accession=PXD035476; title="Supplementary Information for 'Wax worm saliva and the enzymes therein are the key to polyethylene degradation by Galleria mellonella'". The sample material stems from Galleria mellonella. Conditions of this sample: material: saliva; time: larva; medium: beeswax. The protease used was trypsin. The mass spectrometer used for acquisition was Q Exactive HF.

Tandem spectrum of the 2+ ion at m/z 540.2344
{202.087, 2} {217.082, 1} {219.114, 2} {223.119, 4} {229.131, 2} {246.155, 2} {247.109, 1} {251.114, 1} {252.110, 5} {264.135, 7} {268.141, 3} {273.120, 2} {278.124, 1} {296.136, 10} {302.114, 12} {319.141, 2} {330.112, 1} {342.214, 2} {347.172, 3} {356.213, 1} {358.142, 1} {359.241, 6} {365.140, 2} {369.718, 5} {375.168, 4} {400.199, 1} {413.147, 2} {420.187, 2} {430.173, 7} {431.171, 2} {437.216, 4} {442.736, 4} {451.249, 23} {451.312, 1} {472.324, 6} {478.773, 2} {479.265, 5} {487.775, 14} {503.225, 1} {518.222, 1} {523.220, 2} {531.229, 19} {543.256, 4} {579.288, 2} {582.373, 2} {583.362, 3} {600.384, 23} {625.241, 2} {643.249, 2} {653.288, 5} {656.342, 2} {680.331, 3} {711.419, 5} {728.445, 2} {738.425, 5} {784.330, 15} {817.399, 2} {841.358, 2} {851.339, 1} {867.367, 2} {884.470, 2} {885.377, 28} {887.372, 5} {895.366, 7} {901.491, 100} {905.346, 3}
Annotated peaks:
268.141,a(2)+
273.120,y(2)-NH3+
278.124,b(2)-H2O+
296.136,b(2)+
420.187,y(3)-NH3+
437.216,y(3)+
531.229,prec-H2O++
625.241,b(5)-H2O+
643.249,b(5)+
653.288,y(5)+
784.330,y(6)+
867.367,y(7)-H2O+
885.377,y(7)+
905.346,b(7)+
Peptide: H[Carbamidomethyl]TMSEFDR (60%) or [Carbamidomethyl]-HTMSEFDR (30%)
Protein: Basic juvenile hormone-suppressible protein 1 (LOC113509921, A0A6J1WF64)
Residues: 224-231
Neutral mass: 1078.454 Da